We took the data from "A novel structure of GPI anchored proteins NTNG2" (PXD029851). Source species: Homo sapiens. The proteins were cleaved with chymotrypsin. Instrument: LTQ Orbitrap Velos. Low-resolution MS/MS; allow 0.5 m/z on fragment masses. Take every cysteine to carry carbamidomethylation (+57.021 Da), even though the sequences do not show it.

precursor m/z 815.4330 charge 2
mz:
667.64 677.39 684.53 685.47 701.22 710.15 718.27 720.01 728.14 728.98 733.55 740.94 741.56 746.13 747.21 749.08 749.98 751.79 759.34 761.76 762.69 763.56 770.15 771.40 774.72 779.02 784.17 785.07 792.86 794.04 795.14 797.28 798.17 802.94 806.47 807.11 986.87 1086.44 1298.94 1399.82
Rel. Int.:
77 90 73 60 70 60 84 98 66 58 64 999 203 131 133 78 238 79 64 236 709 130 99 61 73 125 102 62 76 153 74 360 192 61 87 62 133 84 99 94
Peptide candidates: {"SDVVGADVLDEVVTVL": 0.55}
What each peak is: 774.72 (y7); 806.47 (precursor-H2O^2); 986.87 (y9); 1298.94 (b13); 1399.82 (b14)